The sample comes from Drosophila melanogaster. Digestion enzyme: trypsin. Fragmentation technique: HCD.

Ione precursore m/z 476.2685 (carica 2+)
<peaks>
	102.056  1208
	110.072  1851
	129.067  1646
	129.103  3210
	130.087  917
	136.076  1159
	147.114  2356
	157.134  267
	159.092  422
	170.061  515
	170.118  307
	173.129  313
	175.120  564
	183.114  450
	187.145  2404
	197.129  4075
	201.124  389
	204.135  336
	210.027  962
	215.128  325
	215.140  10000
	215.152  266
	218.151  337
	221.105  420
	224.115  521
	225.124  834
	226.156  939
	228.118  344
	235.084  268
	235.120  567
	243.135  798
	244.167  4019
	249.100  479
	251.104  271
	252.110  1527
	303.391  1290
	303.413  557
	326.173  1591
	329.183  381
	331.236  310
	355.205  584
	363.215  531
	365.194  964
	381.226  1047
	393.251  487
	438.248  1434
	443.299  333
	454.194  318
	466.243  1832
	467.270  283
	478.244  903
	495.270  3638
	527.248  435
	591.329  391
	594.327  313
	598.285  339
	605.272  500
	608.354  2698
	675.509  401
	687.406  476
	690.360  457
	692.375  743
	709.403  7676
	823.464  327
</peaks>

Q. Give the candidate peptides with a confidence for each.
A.
- EITLNHPK	0.99

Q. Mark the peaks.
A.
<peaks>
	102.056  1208 a1
	110.072  1851 Imm-H
	129.067  1646 ?
	129.103  3210 y1-H2O
	130.087  917 y1-NH3
	136.076  1159 ?
	147.114  2356 y1
	157.134  267 ?
	159.092  422 ?
	170.061  515 ?
	170.118  307 ?
	173.129  313 ?
	175.120  564 ?
	183.114  450 ?
	187.145  2404 ?
	197.129  4075 ?
	201.124  389 ?
	204.135  336 ?
	210.027  962 ?
	215.128  325 ?
	215.140  10000 a2
	215.152  266 ?
	218.151  337 ?
	221.105  420 ?
	224.115  521 int. NH-CO
	225.124  834 b2-H2O
	226.156  939 y2-H2O
	228.118  344 ?
	235.084  268 ?
	235.120  567 int. HP
	243.135  798 b2
	244.167  4019 y2
	249.100  479 ?
	251.104  271 ?
	252.110  1527 int. NH
	303.391  1290 ?
	303.413  557 ?
	326.173  1591 b3-H2O
	329.183  381 int. TLN
	331.236  310 ?
	355.205  584 y6^2
	363.215  531 y3-H2O
	365.194  964 int. LNH
	381.226  1047 y3
	393.251  487 ?
	438.248  1434 ?
	443.299  333 ?
	454.194  318 ?
	466.243  1832 int. TLNH
	467.270  283 ?
	478.244  903 y4-NH3
	495.270  3638 y4
	527.248  435 ?
	591.329  391 y5-NH3
	594.327  313 ?
	598.285  339 ?
	605.272  500 ?
	608.354  2698 y5
	675.509  401 ?
	687.406  476 ?
	690.360  457 b6-H2O
	692.375  743 y6-NH3
	709.403  7676 y6
	823.464  327 ?
</peaks>

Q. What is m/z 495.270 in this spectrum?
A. m/z 495.270 is y4: the last 4 residues (NHPK), charge 1+.

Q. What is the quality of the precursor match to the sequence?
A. m/z calculated: 476.2665. Resulting error: +4.1 ppm.

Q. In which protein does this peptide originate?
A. Enoyl-CoA hydratase domain-containing protein 3, mitochondrial (Dmel\CG6984, Q7K1C3), residues 44 to 51.

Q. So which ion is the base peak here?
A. The peak at m/z 215.140 comes from a2, that is, the first 2 residues (EI), charge 1+, minus CO.